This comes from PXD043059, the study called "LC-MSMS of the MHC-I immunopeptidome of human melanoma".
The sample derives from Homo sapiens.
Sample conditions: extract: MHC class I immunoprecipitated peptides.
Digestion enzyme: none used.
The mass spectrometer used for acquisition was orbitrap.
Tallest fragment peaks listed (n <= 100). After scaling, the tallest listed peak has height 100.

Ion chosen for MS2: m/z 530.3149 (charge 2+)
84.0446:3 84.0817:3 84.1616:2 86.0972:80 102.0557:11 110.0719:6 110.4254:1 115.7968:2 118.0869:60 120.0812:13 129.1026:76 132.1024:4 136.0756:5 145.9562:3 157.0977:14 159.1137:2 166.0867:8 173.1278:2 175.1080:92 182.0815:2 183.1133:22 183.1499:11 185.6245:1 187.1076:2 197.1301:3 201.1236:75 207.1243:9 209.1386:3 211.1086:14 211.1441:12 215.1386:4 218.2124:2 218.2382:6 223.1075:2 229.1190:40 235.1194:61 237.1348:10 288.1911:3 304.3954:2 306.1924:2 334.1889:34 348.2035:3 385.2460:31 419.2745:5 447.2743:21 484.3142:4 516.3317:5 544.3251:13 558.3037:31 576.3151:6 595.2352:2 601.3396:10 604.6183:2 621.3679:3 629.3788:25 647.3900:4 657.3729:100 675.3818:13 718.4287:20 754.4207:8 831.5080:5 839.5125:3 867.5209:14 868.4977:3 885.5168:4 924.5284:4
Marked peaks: 84.0446 = E-H2O immonium; 86.0972 = L/I immonium; 102.0557 = a1; 110.0719 = H immonium; 118.0869 = y1; 157.0977 = y2-H2O; 175.1080 = y2; 183.1499 = internal LP-CO; 197.1301 = internal VP; 201.1236 = a2; 207.1243 = internal PH-CO; 209.1386 = internal HV-CO; 211.1086 = b2-H2O; 211.1441 = internal LP; 229.1190 = b2; 235.1194 = internal PH; 237.1348 = internal HV; 288.1911 = y3; 334.1889 = internal PHV; 348.2035 = internal LPH; 385.2460 = y4; 447.2743 = internal VLPH; 484.3142 = y5; 544.3251 = internal PHVPL; 558.3037 = b5-H2O; 576.3151 = b5; 621.3679 = y6; 647.3900 = a6; 657.3729 = b6-H2O; 675.3818 = b6; 718.4287 = y7; 754.4207 = b7-H2O; 831.5080 = y8; 867.5209 = b8-H2O; 885.5168 = b8; 924.5284 = b9-H2O
ID: EVLPHVPLGV, 0.99
PTMs: none; Elemental formula: C50H82N12O13; Calculated mass: 1058.6124 Da; Mass error: +2.7 ppm; Intensity explained: 79%